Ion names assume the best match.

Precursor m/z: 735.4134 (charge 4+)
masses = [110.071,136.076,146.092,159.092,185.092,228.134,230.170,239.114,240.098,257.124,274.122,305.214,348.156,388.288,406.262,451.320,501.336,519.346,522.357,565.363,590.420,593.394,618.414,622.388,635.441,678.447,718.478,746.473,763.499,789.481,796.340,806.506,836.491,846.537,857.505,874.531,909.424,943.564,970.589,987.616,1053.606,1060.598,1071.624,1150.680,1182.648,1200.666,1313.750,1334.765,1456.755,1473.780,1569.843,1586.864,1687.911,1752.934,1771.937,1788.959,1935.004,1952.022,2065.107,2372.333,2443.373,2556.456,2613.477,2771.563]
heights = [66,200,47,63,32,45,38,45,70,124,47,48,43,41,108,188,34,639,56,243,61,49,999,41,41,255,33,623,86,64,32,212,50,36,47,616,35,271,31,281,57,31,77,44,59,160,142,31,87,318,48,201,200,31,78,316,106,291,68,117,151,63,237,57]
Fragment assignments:
ion	m/z
Imm-H	110.07
Imm-Y	136.08
internal VQ	228.13
internal QQ	257.12
internal LC[+57.0215]	274.12
intact tag	305.21
b1	406.26
y1	451.32
b2-H2O	501.34
b2	519.35
y2	565.36
a3	590.42
b3	618.41
y3	678.45
a4	718.48
b4	746.47
y4-NH3	789.48
y4	806.51
a5	846.54
b5-NH3	857.51
b5	874.53
y5	943.56
b6-NH3	970.59
b6	987.62
y6	1071.62
b7	1150.68
y7-H2O	1182.65
y7	1200.67
y8	1313.75
b9-H2O	1334.77
y9-NH3	1456.76
y9	1473.78
y10-NH3	1569.84
y10	1586.86
y11	1687.91
y12-NH3	1771.94
y12	1788.96
y13-NH3	1935.00
y13	1952.02
y14	2065.11
ID: [+304.2071]-TLVQQLYTTLC[+57.0215]IEQHQLNK[+304.2071]
Conf.: secure, 99%
Modifications: a TMTpro tag on the N-terminus, carbamidomethylation on C11 and a TMTpro tag on K19; Mass error: +0.1 ppm; Matched intensity: 83%; Bonds covered: 18 of 18; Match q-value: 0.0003; Protein: Calcium uniporter protein (Mcu, A6K3V1); Location: 180-198; Neutral mass: 2937.624 Da; Residues the ladder does not order: none

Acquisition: The material is from Rattus norvegicus. Experimental condition: material: hippocampus; time: young adult (8 weeks old at start); tmt mix: ethanol gavage and water gavage rats; fraction: 20. Proteolysis: trypsin. Acquisition was done on Q Exactive HF.